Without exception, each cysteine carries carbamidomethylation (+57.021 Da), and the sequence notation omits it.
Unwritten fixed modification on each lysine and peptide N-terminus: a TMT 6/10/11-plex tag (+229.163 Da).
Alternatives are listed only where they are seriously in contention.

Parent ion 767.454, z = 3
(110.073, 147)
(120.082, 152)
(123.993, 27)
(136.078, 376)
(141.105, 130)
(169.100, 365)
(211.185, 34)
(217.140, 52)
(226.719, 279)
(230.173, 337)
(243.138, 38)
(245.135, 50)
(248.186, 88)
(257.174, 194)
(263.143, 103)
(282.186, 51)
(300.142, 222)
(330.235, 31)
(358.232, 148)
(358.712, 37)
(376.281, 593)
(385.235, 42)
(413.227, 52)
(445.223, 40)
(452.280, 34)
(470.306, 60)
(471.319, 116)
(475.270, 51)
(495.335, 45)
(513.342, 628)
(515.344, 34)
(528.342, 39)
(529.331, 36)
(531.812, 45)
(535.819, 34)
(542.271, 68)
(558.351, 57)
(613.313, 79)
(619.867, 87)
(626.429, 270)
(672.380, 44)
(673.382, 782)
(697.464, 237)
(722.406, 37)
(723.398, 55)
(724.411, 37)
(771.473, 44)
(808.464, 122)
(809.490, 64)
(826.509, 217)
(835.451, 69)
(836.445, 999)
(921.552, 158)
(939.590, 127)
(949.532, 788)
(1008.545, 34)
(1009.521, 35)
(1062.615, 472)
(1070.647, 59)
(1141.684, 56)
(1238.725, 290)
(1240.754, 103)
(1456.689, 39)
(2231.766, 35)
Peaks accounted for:
376.281 y(1) +K
513.342 y(2) +H
257.174 y(2) 2+
626.429 y(3) +L
697.464 y(4) +A
826.509 y(5) +E
939.590 y(6) +L
470.306 y(6) 2+
1070.647 y(7) +M
535.819 y(7) 2+
1141.684 y(8) +A
1238.725 y(9) +P
619.867 y(9) 2+
358.232 b(1) +Q
471.319 b(2) +L
558.351 b(3) +S
673.382 b(4) +D
836.445 b(5) +Y
949.532 b(6) +I
1062.615 b(7) +I
495.335 y(2)-H2O
809.490 y(5)-NH3
330.235 a(1)
141.105 int. PA-CO
169.100 int. PA
217.140 int. ML-CO
243.138 int. LE
245.135 int. ML
282.186 int. IPA
300.142 int. PAM
413.227 int. IPAM
445.223 int. AMLE
542.271 int. PAMLE
613.313 int. PAMLEA
110.073 Imm-H
136.078 Imm-Y
230.173 intact tag
Potential peptides:
- QLSDYIIPAMLEALHK, 0.99
Modified residues: only the fixed ones
Calculated mass: 2299.3016 Da
Intensity explained: 82%
Observed mass: 2299.340 Da
Order not shown by the fragments: none

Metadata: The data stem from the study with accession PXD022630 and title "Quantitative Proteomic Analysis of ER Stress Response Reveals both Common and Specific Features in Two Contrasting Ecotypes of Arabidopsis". This sample is of Arabidopsis thaliana origin. Experimental condition: material: whole seedlings. The proteins underwent trypsin digestion. Acquisition: HCD on Q Exactive.